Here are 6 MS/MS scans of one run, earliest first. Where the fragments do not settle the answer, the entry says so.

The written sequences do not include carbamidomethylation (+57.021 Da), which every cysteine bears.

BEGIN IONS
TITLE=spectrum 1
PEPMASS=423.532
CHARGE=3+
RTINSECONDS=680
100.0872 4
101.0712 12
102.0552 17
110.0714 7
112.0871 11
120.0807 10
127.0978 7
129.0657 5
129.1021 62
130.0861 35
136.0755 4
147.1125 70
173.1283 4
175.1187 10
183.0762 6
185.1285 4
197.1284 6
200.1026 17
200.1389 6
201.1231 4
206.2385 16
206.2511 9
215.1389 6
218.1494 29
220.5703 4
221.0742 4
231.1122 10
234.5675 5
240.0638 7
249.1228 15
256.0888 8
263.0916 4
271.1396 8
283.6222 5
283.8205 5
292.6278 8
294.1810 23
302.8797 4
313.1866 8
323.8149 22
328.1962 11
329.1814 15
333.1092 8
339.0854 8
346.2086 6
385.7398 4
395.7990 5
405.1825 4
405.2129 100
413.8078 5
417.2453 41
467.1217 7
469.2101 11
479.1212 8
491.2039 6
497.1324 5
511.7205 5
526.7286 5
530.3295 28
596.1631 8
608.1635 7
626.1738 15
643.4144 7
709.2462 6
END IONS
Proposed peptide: ASREEILAQAK plus an iron(III) ion in place of three protons (+52.911 Da), site not determined
Reliability: 90%
Marked peaks: 147.1125: y1 | 129.1021: y1-H2O | 417.2453: y4 | 130.0861: y1-NH3 | 218.1494: y2 | 530.3295: y5 | 102.0552: immonium E | 329.1814: y3-NH3 | 626.1738: b5 | 101.0712: immonium Q | 112.0871: immonium R-NH3 | 328.1962: y3-H2O | 479.1212: b4-H2O | 313.1866: int. LAQ | 271.1396: int. AQA | 643.4144: y6 | 240.0638: b4-H2O(2+) | 608.1635: b5-H2O | 200.1389: y2-H2O | 346.2086: y3 | 497.1324: b4 | 201.1231: y2-NH3

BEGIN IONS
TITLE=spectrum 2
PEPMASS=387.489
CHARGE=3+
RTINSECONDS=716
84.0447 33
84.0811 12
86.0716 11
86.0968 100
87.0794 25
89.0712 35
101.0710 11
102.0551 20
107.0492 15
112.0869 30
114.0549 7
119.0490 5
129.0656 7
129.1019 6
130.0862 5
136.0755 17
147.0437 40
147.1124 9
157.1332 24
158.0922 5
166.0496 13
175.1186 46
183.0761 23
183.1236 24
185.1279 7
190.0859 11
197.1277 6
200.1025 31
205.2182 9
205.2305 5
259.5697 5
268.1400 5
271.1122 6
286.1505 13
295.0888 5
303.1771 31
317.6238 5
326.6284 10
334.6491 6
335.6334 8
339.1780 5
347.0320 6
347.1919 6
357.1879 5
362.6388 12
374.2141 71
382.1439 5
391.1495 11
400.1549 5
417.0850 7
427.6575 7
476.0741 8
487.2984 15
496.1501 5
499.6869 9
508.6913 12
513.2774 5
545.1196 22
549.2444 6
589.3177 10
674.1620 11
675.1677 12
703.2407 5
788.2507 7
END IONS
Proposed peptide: AQYEEIAQR plus an iron(III) ion in place of three protons (+52.911 Da), site not determined
Reliability: 90%
Marked peaks: 86.0968: immonium L/I | 374.2141: y3 | 175.1186: y1 | 84.0447: immonium E-H2O | 200.1025: b2 | 303.1771: y2 | 112.0869: immonium R-NH3 | 157.1332: int. IA-CO | 183.0761: b2-NH3 | 545.1196: b4 | 102.0551: immonium E | 136.0755: immonium Y | 487.2984: y4 | 286.1505: y2-NH3 | 674.1620: b5 | 101.0710: immonium Q | 185.1279: int. IA | 158.0922: y1-NH3 | 357.1879: y3-NH3

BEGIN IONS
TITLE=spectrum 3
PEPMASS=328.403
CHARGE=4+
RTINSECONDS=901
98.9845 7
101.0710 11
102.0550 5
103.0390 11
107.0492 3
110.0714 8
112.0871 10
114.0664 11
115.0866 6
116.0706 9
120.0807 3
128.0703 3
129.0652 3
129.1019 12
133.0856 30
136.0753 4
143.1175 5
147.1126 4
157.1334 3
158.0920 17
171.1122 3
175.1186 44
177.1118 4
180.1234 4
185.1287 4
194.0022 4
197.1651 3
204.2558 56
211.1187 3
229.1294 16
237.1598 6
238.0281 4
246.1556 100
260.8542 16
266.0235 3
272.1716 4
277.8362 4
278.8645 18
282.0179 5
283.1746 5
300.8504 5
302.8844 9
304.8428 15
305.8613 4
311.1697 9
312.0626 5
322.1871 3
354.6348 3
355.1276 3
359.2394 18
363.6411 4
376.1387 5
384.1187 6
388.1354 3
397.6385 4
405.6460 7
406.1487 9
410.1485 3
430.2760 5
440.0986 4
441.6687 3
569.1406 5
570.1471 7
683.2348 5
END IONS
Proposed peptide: KEEELQAALAR plus an iron(III) ion in place of three protons (+52.911 Da), site not determined
Reliability: 90%
Marked peaks: 246.1556: y2 | 175.1186: y1 | 359.2394: y3 | 158.0920: y1-NH3 | 229.1294: y2-NH3 | 101.0710: immonium Q | 112.0871: immonium R-NH3 | 405.6460: b6(2+) | 102.0550: immonium E | 430.2760: y4 | 569.1406: b4 | 180.1234: y3(2+) | 440.0986: b3

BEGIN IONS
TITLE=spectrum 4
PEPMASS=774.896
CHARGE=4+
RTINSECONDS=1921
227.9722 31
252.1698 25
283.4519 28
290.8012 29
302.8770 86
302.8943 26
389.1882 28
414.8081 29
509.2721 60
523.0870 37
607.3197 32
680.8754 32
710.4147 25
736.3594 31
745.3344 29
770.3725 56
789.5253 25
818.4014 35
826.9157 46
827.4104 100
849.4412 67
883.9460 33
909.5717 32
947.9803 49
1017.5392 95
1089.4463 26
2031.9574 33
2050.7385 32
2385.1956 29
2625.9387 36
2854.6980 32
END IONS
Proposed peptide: KENPNANKGTLEDQIIQ(deam)ANPALEAFGNAK
Reliability: 25%
Runners-up: KEN(deam)PNANKGTLEDQIIQANPALEAFGNAK (confidence 10%); KENPN(deam)ANKGTLEDQIIQANPALEAFGNAK (confidence 10%); KENPNAN(deam)KGTLEDQIIQANPALEAFGNAK (confidence 10%); something unlisted (confidence 45%)
The doubt is over which residue is modified.
Marked peaks for the leading candidate: 1017.5392: y10 | 849.4412: y8 | 509.2721: y10(2+) | 770.3725: b14(2+) | 947.9803: b17(2+) | 826.9157: b15(2+) | 818.4014: b15-NH3(2+) | 607.3197: y6 | 736.3594: y7

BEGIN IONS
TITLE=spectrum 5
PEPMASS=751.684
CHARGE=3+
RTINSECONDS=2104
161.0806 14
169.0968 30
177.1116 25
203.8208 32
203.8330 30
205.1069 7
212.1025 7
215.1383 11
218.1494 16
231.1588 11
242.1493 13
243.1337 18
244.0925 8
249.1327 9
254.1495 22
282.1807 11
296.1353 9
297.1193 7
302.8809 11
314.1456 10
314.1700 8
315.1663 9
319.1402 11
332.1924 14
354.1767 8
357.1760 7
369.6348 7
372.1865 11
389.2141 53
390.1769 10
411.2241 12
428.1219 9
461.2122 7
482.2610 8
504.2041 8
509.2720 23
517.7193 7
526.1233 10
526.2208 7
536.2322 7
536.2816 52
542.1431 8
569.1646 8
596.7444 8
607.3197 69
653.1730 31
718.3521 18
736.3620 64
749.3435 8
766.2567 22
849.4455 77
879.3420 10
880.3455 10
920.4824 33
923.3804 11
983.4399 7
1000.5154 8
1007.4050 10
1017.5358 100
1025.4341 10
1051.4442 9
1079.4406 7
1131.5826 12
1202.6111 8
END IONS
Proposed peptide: GTLEDQIIQANPALEAFGNAK plus an iron(III) ion in place of three protons (+52.911 Da), site not determined
Reliability: 90%
Marked peaks: 1017.5358: y10 | 849.4455: y8 | 607.3197: y6 | 736.3620: y7 | 389.2141: y4 | 536.2816: y5 | 920.4824: y9 | 169.0968: int. PA | 509.2720: y10(2+) | 254.1495: b3-H2O | 718.3521: y7-H2O | 243.1337: int. LE | 218.1494: y2 | 332.1924: y3 | 242.1493: int. QI | 411.2241: int. PALE | 1131.5826: y11 | 215.1383: int. TL | 372.1865: y4-NH3 | 319.1402: int. FGN | 282.1807: int. PAL | 314.1456: int. QAN | 390.1769: int. AFGN | 315.1663: y3-NH3 | 354.1767: int. ANPA | 314.1700: int. ALE | 1202.6111: y12 | 1000.5154: y10-NH3 | 244.0925: int. DQ | 482.2610: int. PALEA | 357.1760: int. DQI | 212.1025: int. NP

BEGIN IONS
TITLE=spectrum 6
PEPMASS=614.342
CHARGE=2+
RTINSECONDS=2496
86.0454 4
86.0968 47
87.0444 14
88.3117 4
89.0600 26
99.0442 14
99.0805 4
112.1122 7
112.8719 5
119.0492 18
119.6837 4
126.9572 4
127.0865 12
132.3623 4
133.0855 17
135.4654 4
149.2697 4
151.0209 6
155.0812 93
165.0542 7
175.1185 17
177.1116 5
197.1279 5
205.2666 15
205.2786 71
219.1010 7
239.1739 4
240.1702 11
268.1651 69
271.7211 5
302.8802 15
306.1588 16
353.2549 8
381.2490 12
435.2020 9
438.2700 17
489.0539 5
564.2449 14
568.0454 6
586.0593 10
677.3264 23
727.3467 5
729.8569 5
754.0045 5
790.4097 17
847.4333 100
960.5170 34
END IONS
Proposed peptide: (+26)-AGLLGLLEEMR
Reliability: 90%
Marked peaks: 847.4333: y7 | 155.0812: b2 | 268.1651: b3 | 86.0968: immonium L/I | 960.5170: y8 | 677.3264: y5 | 438.2700: b5 | 790.4097: y6 | 175.1185: y1 | 306.1588: y2 | 564.2449: y4 | 127.0865: a2 | 381.2490: b4 | 240.1702: a3 | 435.2020: y3 | 353.2549: a4

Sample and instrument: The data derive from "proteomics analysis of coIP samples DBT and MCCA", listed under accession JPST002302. The sample under study is from Mus musculus. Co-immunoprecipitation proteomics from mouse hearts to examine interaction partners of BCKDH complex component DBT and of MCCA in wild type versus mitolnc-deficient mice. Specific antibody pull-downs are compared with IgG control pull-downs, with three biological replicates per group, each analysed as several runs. Conditions of this sample: treatment: IgG control pull-down. Enzyme used for proteolysis: trypsin. Run on Q Exactive, fragmented with HCD.